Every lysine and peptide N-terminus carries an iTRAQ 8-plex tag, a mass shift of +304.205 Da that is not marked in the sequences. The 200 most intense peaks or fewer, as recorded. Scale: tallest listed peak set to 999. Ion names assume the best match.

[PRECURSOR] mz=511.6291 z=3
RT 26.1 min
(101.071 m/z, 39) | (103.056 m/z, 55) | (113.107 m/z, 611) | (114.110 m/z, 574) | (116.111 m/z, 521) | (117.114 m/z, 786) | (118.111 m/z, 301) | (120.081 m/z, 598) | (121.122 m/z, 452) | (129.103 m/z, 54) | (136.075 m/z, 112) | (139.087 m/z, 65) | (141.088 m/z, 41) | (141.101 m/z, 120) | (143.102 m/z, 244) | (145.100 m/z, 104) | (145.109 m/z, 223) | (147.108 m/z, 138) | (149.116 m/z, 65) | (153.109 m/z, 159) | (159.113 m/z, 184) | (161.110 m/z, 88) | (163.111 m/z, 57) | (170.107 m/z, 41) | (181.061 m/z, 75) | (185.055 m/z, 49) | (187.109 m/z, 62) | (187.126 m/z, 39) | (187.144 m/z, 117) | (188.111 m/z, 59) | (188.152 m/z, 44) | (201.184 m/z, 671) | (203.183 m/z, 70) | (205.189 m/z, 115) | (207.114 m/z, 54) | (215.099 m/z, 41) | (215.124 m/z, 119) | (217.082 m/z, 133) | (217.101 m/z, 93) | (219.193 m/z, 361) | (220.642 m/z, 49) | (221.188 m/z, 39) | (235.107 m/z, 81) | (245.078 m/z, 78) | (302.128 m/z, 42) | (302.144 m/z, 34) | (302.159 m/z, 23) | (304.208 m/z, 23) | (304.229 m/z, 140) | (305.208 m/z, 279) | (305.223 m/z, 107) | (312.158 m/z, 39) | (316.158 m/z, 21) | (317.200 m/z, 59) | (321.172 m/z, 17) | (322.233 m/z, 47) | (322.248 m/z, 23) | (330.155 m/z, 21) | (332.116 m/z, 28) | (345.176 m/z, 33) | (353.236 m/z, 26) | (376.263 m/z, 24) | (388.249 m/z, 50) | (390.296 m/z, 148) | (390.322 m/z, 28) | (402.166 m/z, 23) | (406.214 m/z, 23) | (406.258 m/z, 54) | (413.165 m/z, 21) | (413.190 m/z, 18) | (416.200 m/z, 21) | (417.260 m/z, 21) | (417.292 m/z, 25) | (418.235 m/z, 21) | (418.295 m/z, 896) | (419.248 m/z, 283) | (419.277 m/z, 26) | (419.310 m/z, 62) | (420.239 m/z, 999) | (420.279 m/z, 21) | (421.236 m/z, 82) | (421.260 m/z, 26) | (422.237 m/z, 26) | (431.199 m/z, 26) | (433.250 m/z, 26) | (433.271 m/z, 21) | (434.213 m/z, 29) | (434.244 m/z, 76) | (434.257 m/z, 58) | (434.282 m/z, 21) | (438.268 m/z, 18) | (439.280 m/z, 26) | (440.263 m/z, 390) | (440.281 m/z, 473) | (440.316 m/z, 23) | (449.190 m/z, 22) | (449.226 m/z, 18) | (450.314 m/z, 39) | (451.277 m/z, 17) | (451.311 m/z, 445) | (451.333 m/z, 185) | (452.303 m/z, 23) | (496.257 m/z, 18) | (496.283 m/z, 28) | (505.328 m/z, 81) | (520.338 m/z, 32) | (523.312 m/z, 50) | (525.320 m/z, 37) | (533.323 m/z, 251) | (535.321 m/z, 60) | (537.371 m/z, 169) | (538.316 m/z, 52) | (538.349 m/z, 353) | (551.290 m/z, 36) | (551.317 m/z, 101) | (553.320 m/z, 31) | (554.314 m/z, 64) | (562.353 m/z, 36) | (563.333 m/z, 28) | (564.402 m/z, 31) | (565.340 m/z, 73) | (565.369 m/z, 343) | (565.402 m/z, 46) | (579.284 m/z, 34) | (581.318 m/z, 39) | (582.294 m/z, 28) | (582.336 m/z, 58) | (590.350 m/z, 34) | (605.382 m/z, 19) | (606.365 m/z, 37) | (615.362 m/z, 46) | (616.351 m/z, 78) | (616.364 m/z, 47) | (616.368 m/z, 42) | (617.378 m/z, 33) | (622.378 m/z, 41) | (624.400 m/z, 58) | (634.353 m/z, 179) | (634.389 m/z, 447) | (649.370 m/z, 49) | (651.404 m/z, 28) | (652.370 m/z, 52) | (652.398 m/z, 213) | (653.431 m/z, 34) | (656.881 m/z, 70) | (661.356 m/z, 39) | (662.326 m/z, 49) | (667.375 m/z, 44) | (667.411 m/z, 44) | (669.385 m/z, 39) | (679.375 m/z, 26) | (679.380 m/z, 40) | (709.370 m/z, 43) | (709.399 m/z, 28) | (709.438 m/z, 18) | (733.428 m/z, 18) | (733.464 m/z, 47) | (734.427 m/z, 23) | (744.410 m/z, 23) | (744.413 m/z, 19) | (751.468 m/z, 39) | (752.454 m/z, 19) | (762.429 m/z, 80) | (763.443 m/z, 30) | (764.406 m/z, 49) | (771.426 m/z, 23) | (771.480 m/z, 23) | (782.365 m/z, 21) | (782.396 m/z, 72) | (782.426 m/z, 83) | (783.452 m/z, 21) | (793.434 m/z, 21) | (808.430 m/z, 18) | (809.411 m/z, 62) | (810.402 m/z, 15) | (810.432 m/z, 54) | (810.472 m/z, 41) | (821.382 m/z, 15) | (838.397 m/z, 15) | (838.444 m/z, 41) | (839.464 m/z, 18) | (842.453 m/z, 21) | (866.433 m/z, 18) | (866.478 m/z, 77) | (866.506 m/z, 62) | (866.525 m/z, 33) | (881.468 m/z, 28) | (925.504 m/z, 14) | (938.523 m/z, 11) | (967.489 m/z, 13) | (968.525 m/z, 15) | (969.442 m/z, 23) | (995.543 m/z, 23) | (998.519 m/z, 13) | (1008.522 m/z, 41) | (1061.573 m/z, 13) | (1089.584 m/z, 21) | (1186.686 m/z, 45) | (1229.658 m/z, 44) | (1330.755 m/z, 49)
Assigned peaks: 451.31 [y1] | 538.35 [y2] | 667.38 [y3] | 782.43 [y4] | 881.47 [y5] | 968.53 [y6] | 418.30 [b1] | 565.37 [b2] | 652.40 [b3] | 751.47 [b4] | 866.51 [b5] | 995.54 [b6] | 434.28 [y1-NH3] | 520.34 [y2-H2O] | 649.37 [y3-H2O] | 764.41 [y4-H2O] | 634.39 [b3-H2O] | 733.46 [b4-H2O] | 390.30 [a1] | 537.37 [a2] | 624.40 [a3] | 305.21 [tag ion] | 113.11 [reporter ion] | 114.11 [reporter ion] | 116.11 [reporter ion] | 117.11 [reporter ion] | 118.11 [reporter ion] | 121.12 [reporter ion]
Leading candidate: LFSVDESK 99%
Error: -3.4 ppm
Share of listed intensity explained: 37%
Bonds covered: 7 of 7
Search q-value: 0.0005
Taxon: Thermococcus eurythermalis
Measured neutral mass: 1531.865 Da
Stretches of unproven order: none

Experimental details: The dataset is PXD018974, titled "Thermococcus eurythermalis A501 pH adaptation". The biological material was derived from Thermococcus eurythermalis. Sample conditions: strain: A501; material: cells; medium: Thermococcales rich medium; time: mid-exponential phase; mixed conditions: pH 4, pH 7 (control), pH 9; genome: CP008887-CP008888. Protein cleavage by trypsin. Instrument for these spectra: TripleTOF 5600.